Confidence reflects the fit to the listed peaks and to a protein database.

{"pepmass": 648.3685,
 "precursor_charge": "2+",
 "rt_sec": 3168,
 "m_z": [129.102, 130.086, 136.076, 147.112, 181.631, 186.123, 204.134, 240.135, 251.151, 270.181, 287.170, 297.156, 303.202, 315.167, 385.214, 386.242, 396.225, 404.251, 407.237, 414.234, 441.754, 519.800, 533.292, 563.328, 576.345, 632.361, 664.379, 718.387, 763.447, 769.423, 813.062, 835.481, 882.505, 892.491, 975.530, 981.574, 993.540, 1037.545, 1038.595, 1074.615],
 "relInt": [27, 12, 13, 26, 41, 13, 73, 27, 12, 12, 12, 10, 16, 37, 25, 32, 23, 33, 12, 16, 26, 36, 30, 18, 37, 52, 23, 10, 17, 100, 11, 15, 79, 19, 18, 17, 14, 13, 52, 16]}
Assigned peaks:
m/z 147.112: y1 +K
m/z 204.134: y2 +G
m/z 303.202: y3 +V
m/z 404.251: y4 +T
m/z 533.292: y5 +E
m/z 632.361: y6 +V
m/z 769.423: y7 +H
m/z 385.214: y7 2+
m/z 882.505: y8 +I
m/z 441.754: y8 2+
m/z 981.574: y9 +V
m/z 1038.595: y10 +G
m/z 519.800: y10 2+
m/z 576.345: y11 2+ +L
m/z 315.167: b4
m/z 414.234: b5 +V
m/z 664.379: b7 +IH
m/z 763.447: b8 +V
m/z 892.491: b9 +E
m/z 993.540: b10 +T
m/z 129.102: y1-H2O
m/z 130.086: y1-NH3
m/z 186.123: y2-H2O
m/z 386.242: y4-H2O
m/z 240.135: b3-H2O
m/z 297.156: b4-H2O
m/z 396.225: b5-H2O
m/z 975.530: b10-H2O
m/z 287.170: a4
m/z 251.151: internal IH
m/z 270.181: internal LGV
ID: GSLGVIHVETVGK
ID confidence: 0.99
Mods: none
Calculated mass: 1294.7245 Da
Error: -1.6 ppm
Matched intensity: 86%
Bond coverage: 11 of 12
Observed mass: 1294.722 Da
Cleavage: one end was not made by the enzyme
Order not fixed by the main ion series: G1-S2

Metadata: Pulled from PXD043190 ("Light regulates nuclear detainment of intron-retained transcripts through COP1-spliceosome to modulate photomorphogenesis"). Sampled organism(s): Arabidopsis thaliana. Sample details: genotype: DCS2 overexpression (YFP tag); treatment: immunoprecipitation bait DCS2 (YFP tag). Proteins were digested with trypsin. Spectra were recorded on Orbitrap Fusion using HCD fragmentation.